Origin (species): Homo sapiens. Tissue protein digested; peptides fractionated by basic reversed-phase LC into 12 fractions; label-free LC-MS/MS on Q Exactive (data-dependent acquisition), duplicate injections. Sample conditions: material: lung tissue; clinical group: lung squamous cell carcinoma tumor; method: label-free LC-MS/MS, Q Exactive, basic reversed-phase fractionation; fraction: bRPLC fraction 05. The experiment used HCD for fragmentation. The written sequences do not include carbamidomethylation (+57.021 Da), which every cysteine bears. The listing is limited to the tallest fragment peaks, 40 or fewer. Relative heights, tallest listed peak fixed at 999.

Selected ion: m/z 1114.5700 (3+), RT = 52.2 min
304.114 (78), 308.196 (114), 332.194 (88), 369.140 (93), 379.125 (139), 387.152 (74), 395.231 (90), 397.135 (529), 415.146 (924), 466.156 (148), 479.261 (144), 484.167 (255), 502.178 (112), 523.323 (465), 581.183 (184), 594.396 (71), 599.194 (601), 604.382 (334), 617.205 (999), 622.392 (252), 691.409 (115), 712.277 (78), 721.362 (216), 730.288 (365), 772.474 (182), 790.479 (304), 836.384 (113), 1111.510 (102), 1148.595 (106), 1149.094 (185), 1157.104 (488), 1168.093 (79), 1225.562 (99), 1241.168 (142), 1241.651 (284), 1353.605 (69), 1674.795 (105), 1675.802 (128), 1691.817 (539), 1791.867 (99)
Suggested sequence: QDSTSDLIPAPPLSKVPLQQNFQDNQFQGK isolated at M+1 - 0.90
Bonds covered: 10 of 29
Taxon: Homo sapiens
Assignments: [(304.11, "int DST"), (308.20, "int PPL"), (332.19, "y(3)"), (395.23, "int PPLS"), (415.15, "b(4)-NH3"), (479.26, "y(4)"), (502.18, "b(5)-NH3"), (523.32, "int PPLSK"), (617.21, "b(6)-NH3"), (622.39, "int PPLSKV"), (721.36, "y(6)"), (730.29, "b(7)-NH3"), (836.38, "y(7)"), (1111.51, "y(9)"), (1148.60, "y(20)-NH3++"), (1149.09, "y(20)-NH3++ isotope"), (1157.10, "y(20)++"), (1225.56, "y(10)"), (1241.17, "y(22)++"), (1353.61, "y(11)"), (1674.80, "y(14)-NH3"), (1675.80, "y(14)-NH3 isotope"), (1691.82, "y(14)")]